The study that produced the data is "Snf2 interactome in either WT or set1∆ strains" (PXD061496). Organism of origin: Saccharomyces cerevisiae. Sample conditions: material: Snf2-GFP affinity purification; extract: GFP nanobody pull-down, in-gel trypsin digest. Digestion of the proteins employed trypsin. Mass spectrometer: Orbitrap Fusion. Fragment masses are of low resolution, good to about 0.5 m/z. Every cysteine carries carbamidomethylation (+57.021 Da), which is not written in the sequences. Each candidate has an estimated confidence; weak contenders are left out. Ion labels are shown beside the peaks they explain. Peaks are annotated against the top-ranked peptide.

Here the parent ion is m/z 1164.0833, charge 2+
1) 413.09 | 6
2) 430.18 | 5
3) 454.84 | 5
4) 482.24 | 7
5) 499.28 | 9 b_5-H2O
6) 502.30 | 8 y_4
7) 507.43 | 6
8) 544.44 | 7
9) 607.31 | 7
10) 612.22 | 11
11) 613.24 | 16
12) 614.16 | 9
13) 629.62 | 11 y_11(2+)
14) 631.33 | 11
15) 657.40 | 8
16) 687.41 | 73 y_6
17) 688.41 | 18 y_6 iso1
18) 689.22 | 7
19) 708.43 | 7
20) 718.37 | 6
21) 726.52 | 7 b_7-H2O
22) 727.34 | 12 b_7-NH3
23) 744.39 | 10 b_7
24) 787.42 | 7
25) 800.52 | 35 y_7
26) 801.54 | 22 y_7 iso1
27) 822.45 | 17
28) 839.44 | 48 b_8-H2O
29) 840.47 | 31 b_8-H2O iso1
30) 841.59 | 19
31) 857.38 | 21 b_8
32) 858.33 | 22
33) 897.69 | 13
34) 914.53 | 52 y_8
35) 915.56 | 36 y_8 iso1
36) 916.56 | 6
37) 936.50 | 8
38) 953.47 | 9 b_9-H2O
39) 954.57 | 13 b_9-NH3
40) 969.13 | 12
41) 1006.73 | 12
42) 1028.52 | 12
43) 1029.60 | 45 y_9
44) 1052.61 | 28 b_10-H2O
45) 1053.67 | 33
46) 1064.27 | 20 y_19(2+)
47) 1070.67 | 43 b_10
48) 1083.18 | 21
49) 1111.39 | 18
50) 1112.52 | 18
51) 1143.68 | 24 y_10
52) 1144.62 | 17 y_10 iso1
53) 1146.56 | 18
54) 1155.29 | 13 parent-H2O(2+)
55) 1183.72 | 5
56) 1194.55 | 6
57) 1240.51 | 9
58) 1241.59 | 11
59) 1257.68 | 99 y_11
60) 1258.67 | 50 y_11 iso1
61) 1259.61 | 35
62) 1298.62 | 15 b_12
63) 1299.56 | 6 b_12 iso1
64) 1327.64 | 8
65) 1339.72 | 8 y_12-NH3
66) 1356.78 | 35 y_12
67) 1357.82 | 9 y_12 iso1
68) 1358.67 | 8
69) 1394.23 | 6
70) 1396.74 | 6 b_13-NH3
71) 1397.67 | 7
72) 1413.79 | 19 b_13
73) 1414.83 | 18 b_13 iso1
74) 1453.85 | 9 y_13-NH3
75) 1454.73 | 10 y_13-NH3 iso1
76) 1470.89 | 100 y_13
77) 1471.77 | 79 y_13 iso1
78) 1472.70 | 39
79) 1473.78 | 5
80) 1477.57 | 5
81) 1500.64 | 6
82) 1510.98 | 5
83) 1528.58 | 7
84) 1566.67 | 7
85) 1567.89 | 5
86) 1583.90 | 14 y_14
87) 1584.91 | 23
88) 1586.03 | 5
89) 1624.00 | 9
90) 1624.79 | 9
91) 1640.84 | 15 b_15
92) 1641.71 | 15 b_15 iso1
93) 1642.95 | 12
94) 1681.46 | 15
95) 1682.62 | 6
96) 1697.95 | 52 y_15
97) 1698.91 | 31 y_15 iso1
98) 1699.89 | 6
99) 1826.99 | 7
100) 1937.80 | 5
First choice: SLNSN[+0.9840]ININVNNN[+0.9840]NIGQQQVK - speculative, 30%; SLN[+0.9840]SNININVNNN[+0.9840]NIGQQQVK - speculative, 30%; SLNSNIN[+0.9840]INVNNN[+0.9840]NIGQQQVK - speculative, 20%
Observed mass: 2326.152 Da